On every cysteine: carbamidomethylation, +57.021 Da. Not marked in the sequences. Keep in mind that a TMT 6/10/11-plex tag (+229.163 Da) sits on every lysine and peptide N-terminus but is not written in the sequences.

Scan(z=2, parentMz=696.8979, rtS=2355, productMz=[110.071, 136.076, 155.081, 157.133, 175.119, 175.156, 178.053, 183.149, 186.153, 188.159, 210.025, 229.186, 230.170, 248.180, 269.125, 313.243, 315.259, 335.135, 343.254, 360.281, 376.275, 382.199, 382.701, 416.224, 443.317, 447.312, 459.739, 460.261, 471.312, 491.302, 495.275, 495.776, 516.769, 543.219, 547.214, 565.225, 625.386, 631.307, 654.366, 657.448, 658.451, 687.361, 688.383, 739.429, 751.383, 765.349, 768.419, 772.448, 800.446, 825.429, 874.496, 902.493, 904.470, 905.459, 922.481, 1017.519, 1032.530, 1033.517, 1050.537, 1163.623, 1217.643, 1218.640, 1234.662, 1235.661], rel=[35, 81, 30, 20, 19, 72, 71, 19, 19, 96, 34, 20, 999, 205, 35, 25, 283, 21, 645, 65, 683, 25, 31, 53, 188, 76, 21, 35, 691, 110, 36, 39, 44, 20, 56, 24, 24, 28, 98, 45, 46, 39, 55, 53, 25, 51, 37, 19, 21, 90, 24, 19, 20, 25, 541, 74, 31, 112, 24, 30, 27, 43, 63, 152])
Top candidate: LQPGNYDK
How sure: secure, 99%
Mods: only the fixed ones; Chemical formula: C57[13C]8H103N13[15N]2O18; Theoretical neutral mass: 1391.7815 Da; Precursor error: -0.2 ppm; Intensity explained: 75%; Backbone bonds with an ion: 7 of 7; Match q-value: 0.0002; Measured neutral mass: 1391.781 Da; Residues the ladder does not order: none
Ions assigned: 230.170 = whole tag, 471.312 = b2, 376.275 = y1, 343.254 = b1, 922.481 = y6, 315.259 = a1, 443.317 = a2, 1033.517 = y7-NH3, 491.302 = y2, 654.366 = y3, 825.429 = y5, 136.076 = imm. Y, 1017.519 = b7, 547.214 = internal-PGNYD, 688.383 = precursor-NH3 2+, 739.429 = b5, 516.769 = y7-H2O 2+, 269.125 = internal-PGN, 1032.530 = y7-H2O, 155.081 = internal-PG, 751.383 = y4-NH3, 905.459 = y6-NH3, 874.496 = a6, 1050.537 = y7, 625.386 = b4, 335.135 = internal-GNY, 904.470 = y6-H2O, 902.493 = b6

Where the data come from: The peptides come from proteins digested with trypsin.